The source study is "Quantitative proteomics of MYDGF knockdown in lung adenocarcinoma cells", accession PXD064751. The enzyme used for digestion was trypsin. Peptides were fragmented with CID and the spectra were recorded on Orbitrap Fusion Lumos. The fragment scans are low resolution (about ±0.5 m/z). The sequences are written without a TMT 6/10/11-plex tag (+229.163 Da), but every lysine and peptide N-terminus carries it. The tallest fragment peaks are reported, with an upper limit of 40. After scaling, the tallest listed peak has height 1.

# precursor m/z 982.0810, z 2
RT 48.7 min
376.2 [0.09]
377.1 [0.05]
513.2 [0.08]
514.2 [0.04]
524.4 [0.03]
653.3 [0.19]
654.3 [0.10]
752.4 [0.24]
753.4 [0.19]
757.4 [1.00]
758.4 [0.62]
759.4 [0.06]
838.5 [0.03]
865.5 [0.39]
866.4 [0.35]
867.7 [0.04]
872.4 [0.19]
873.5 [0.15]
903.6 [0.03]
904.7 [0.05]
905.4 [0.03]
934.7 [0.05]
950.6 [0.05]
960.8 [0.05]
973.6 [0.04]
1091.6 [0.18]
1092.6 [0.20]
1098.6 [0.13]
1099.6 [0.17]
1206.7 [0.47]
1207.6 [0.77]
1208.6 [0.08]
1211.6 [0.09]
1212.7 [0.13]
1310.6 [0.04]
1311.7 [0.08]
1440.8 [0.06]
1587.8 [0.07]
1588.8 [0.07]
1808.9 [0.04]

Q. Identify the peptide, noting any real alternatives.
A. FFEVILIDPFHK
Estimated probability: 99%
Runners-up: n/a

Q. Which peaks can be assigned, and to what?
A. {"y1": 376.2, "y2": 513.2, "y4": 757.4, "y5": 872.4, "y7": 1098.6, "y8": 1211.6, "b2": 524.4, "b3": 653.3, "b4": 752.4, "b5": 865.5, "b7": 1091.6, "b8": 1206.7, "b11": 1587.8, "a6": 950.6, "y2 iso1": 514.2, "b3 iso1": 654.3, "y4 iso1": 758.4, "b11 iso1": 1588.8}